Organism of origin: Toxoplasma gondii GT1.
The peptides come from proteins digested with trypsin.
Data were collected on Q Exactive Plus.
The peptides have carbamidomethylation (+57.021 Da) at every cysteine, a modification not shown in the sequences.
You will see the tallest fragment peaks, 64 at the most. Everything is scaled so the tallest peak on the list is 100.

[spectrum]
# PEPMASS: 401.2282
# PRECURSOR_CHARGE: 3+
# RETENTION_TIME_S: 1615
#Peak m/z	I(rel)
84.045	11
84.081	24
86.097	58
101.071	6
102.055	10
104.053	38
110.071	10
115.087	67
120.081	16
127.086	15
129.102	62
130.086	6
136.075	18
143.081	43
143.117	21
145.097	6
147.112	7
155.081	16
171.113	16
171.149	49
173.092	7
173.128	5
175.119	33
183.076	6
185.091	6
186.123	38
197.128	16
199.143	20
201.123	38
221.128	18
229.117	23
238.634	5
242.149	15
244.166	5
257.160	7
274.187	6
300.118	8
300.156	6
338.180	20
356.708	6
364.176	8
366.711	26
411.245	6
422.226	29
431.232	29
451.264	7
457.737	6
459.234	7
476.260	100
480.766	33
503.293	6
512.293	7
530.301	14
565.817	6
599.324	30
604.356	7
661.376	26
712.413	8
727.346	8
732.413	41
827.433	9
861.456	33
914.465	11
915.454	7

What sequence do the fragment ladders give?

The precursor has m/z 401.2282 and charge 3+, which gives a neutral mass of 1200.663 Da.

Here is the y series, read from the C-terminus and starting from water plus a proton (19.018):
y1 175.119: +156.101 = R
y? 476.260: +301.141 = a gap of unknown composition
y? 604.356: +128.096 = K
y? 661.376: +57.020 = G
y? 732.413: +71.037 = A
y? 861.456: +129.043 = E
From: last y ion; to: whole peptide (MH+); difference: 340.21 = a gap of unknown composition

Take a proton (1.007) as the start and read the b series from the N-terminus:
b2 143.081: +142.074 = maybe A + A
b3 242.149: +99.068 = V

Across the two ladders, b 242.149 to the complement of y 861.456: 99.07 = V

Sequence with mass gaps: [142.074 Da]VVEAGK[301.141 Da]R.

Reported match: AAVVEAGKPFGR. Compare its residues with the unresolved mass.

142.074: AA, 142.074 by calculation
301.141: PFG, 301.143 by calculation
Whole peptide: calculated 1200.662 Da, measured 1200.663.

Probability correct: 0.99
Fragment assignments: 84.045 = Imm-E-H2O | 84.081 = Imm-K-NH3 | 102.055 = Imm-E | 115.087 = a2 | 120.081 = Imm-F | 143.081 = b2 | 143.117 = int. AV-CO | 171.113 = int. AV | 171.149 = int. VV-CO | 175.119 = y1 | 186.123 = int. GK | 199.143 = int. VV | 201.123 = int. VE-CO | 229.117 = int. VE | 238.634 = y4++ | 242.149 = b3 | 257.160 = int. AGK | 300.156 = int. VEA | 366.711 = y7++ | 422.226 = y8-H2O++ | 431.232 = y8++ | 459.234 = y4-NH3 | 476.260 = y4 | 480.766 = y9++ | 530.301 = y10++ | 565.817 = y11++ | 604.356 = y5 | 661.376 = y6 | 732.413 = y7 | 861.456 = y8
Probable second peptide in the scan: MGPSDISTHVR, charge 3, m/z 400.53; its peaks: 274.187 = y2 | 411.245 = y3 | 512.293 = y4 | 599.324 = y5 | 712.413 = y6 | 827.433 = y7 | 914.465 = y8